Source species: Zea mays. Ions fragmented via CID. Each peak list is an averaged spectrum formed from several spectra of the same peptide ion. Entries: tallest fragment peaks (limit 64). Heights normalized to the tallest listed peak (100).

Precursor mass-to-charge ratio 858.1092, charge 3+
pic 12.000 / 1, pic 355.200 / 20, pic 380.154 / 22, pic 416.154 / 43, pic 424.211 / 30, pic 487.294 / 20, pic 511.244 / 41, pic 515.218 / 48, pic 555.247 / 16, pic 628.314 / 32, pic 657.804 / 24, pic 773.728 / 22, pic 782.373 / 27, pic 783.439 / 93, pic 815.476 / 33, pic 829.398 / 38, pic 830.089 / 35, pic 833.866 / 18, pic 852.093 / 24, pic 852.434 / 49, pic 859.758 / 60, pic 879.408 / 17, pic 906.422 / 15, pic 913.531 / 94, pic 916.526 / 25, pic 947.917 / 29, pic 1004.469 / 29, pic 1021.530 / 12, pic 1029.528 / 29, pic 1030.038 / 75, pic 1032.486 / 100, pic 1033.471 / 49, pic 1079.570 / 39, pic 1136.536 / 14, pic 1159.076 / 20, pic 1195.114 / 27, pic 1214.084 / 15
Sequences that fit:
- SPAC[+57.0215]VISYLHWVQDTPLHIAHK [90%]
Mods: carbamidomethylation on C4 | Elemental formula: C118H178N32O31S | Explained intensity: 29% | Backbone bonds with an ion: 8 of 21 | Order not shown by the fragments: S1-A3, S7-W11, V12-D14, P16-I19, A20-K22
Peak annotations:
355.200: y3+
815.476: y7+
916.526: y8+
1029.528: y17++
1159.076: y19++
416.154: b4+
515.218: b5+
628.314: b6+
657.804: b11++
879.408: b15++
1136.536: b20-NH3++
852.093: parent-H2O+++
852.434: parent-NH3+++